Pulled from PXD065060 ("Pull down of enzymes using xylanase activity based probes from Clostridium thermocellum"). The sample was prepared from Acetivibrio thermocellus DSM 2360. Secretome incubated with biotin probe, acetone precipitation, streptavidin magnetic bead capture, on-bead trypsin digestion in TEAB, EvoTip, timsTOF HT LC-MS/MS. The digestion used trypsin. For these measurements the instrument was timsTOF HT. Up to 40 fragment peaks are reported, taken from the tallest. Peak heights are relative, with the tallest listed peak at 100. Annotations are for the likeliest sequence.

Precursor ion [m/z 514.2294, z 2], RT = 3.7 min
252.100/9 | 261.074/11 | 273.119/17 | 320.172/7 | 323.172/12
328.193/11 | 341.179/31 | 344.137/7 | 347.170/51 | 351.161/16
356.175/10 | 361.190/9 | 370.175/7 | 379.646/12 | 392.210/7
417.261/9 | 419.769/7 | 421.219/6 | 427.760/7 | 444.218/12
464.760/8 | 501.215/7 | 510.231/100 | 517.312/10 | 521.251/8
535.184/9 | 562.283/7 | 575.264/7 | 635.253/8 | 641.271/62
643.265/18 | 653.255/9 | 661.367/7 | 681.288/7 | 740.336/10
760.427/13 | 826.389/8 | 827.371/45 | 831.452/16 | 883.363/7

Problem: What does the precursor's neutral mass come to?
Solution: 1026.444 Da [(m/z − 1.00728) × 2].

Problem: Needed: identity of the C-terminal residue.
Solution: Arginine, symbol R.

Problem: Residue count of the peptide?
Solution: It contains 9 residues.

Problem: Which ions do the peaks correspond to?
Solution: y3 +GDR 347.170; y4 +Y 510.231; y5 +M 641.271; y6 +V 740.336; y7 +S 827.371; b6 681.288; y2-NH3 273.119

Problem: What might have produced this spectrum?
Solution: EASVMYGDR
Confidence: 0.99
Could also be: nothing close